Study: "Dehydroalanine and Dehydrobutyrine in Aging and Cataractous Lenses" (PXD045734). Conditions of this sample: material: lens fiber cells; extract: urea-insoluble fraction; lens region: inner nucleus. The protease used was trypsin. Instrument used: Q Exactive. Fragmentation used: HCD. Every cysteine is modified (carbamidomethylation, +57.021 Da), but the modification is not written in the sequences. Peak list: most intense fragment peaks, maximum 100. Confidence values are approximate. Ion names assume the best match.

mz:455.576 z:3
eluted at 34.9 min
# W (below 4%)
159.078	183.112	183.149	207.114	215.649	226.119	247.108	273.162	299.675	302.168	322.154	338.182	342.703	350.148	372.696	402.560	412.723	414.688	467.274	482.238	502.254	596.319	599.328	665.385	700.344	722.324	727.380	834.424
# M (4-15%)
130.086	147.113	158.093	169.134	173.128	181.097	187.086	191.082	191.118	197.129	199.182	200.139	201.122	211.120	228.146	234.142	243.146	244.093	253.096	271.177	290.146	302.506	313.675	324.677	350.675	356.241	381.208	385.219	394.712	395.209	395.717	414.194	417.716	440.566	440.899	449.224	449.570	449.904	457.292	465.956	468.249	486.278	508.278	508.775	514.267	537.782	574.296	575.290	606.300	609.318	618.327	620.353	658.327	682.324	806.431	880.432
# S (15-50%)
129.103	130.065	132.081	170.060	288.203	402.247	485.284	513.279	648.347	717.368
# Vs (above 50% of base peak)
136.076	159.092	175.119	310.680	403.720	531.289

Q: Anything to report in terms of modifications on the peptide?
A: No, nothing to report.

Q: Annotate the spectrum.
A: 136.076 immonium Y | 158.093 y1-NH3 | 159.092 immonium W | 175.119 y1 | 211.120 b2-NH3 | 228.146 b2 | 234.142 b4-H2O(2+) | 243.146 b4(2+) | 244.093 internal-EN | 271.177 y2-NH3 | 288.203 y2 | 322.154 internal-YW-CO | 324.677 b5(2+) | 350.148 internal-YW | 350.675 y5-NH3(2+) | 356.241 b3 | 385.219 y3-NH3 | 402.247 y3 | 417.716 b6(2+) | 449.570 precursor-H2O(3+) | 449.904 precursor-H2O(3+) M+1 | 457.292 a4 | 467.274 b4-H2O | 482.238 b7(2+) | 485.284 b4 | 513.279 y4-H2O | 514.267 y4-NH3 | 531.289 y4 | 620.353 a5 | 648.347 b5 | 700.344 y5-NH3 | 717.368 y5 | 806.431 a6 | 834.424 b6 | 880.432 y6

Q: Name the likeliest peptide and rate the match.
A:
* ARKEYWENLR 0.99

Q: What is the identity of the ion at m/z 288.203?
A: The ion y2 accounts for m/z 288.203: the last 2 residues (LR), charge 1+.

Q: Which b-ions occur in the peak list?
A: b2, b3, b4, b5, b6 and b7.